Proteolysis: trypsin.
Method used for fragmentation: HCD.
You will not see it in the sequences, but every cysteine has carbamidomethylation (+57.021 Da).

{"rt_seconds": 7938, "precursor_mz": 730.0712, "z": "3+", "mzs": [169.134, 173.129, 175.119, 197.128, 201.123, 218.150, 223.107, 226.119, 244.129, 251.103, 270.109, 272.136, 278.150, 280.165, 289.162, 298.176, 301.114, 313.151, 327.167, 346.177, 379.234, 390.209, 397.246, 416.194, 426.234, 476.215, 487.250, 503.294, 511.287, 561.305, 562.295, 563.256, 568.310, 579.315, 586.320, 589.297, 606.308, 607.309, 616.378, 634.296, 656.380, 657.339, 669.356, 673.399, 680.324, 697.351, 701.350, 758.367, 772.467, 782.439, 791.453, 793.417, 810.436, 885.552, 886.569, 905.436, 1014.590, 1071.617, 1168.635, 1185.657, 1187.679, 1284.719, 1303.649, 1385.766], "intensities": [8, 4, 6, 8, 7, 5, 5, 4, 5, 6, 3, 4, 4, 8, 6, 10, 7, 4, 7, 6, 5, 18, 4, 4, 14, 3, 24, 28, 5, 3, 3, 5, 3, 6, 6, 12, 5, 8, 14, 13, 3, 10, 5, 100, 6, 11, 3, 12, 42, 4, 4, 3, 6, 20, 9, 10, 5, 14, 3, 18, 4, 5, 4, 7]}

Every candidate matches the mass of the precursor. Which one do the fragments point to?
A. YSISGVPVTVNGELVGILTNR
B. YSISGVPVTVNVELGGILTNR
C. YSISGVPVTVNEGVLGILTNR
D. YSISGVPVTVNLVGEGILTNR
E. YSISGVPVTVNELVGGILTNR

A
b and y ions that find a matching peak: 17 for A, 13 for B, 15 for C, 13 for D and 13 for E.

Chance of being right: 99%
Marked peaks: 169.134 is internal VP-CO, 173.129 is internal SI-CO, 175.119 is y1+, 197.128 is internal VP, 201.123 is internal SI, 223.107 is a2+, 251.103 is b2+, 272.136 is y2-NH3+, 280.165 is internal PVT-H2O, 289.162 is y2+, 298.176 is internal PVT, 301.114 is internal NGE, 346.177 is b3-H2O+, 390.209 is y3+, 397.246 is internal VPVT, 503.294 is y4+, 511.287 is internal PVTVN, 568.310 is internal PVTVNG, 579.315 is a6+, 589.297 is b6-H2O+, 607.309 is b6+, 616.378 is y5+, 673.399 is y6+, 772.467 is y7+, 782.439 is y15-H2O++, 791.453 is y15++, 885.552 is y8+, 1014.590 is y9+, 1071.617 is y10+, 1168.635 is y11-NH3+, 1185.657 is y11+, 1284.719 is y12+, 1303.649 is b13+, 1385.766 is y13+
Probably co-isolated: GSVPGGGFFAPPTIFGDVPGDAK, charge 3, m/z 730.70; its peaks: 218.150 is y2+, 244.129 is b3+, 487.250 is y5+, 586.320 is y6+, 701.350 is y7+, 758.367 is y8+, 905.436 is y9+